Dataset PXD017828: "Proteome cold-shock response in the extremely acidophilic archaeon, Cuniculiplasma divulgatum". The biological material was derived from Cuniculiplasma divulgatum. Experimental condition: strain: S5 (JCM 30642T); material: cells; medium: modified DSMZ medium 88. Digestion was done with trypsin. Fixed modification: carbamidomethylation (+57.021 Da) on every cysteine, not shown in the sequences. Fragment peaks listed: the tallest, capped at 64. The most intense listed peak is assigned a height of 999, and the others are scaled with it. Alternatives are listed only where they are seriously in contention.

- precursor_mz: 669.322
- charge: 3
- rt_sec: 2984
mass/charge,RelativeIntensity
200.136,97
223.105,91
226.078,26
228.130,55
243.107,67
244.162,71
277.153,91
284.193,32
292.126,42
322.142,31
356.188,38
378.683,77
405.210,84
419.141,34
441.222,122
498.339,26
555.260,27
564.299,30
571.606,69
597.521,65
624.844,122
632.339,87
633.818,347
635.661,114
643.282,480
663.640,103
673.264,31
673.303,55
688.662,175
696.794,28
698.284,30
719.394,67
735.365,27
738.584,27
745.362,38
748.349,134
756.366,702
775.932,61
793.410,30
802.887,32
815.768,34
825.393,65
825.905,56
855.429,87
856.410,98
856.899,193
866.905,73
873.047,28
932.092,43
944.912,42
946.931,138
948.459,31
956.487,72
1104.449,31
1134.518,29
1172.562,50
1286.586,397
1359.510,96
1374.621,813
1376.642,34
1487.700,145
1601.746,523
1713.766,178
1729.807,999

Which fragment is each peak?
y3 (441.222); y5 (643.282); y5^2 (322.142); y6 (756.366); y6^2 (378.683); y7 (855.429); y8 (956.487); y10 (1172.562); y12 (1374.621); y13 (1487.700); y14 (1601.746); y15 (1729.807); y16^2 (946.931); b2 (277.153); b3 (405.210); b5 (632.339); y15-H2O^2 (856.410); y15-NH3^2 (856.899); parent-NH3^3 (663.640); internal-QN (243.107); internal-SDTD (419.141)

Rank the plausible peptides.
{"LYQNISDTDTVLSDEHR": "99%"}

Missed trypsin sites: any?
No missed sites.

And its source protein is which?
Uncharacterized protein (CSP5_0703, A0A1N5TV60), residues 66 to 82.